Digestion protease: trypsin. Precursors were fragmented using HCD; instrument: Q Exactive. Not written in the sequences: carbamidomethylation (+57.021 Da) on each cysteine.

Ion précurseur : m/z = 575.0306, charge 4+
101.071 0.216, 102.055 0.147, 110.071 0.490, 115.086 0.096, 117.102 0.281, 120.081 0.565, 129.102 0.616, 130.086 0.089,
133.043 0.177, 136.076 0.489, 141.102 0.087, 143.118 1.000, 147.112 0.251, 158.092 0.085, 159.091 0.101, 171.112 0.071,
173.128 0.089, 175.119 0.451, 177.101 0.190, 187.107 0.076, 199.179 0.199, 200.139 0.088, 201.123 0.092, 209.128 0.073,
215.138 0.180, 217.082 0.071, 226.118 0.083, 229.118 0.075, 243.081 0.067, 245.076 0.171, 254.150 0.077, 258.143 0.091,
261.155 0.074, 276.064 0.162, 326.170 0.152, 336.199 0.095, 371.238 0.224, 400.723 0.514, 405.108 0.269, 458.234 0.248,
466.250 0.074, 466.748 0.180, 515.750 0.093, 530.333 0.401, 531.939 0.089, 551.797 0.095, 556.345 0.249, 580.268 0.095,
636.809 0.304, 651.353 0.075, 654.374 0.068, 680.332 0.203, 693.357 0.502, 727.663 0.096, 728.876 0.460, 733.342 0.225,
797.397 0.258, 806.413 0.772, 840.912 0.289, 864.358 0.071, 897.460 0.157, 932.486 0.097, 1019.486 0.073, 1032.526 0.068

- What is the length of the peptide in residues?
  Peptide length = 20 residues.

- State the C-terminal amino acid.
  Arginine (R).

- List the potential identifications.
  VCDELSHALIEDDEGSRPVR
Conf.: very likely, 90%
Runners-up: none in contention

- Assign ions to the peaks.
  175.119,y1
371.238,y3
336.199,y6++
400.723,y7++
458.234,y8++
515.750,y9++
580.268,y10++
636.809,y11++
693.357,y12++
728.876,y13++
797.397,y14++
531.939,y14+++
840.912,y15++
897.460,y16++
1019.486,y18++
733.342,y19+++
158.092,y1-NH3
654.374,y6-NH3
405.108,int. CDE
102.055,imm E
110.071,imm H
133.043,imm C(cam)

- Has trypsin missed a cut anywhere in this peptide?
  None present.

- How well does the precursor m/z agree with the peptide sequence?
  Using the theoretical m/z of 575.0261, one obtains an error of +7.8 ppm.

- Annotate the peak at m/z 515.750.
  m/z 515.750 = y9++; the last 9 residues (DDEGSRPVR), charge 2+.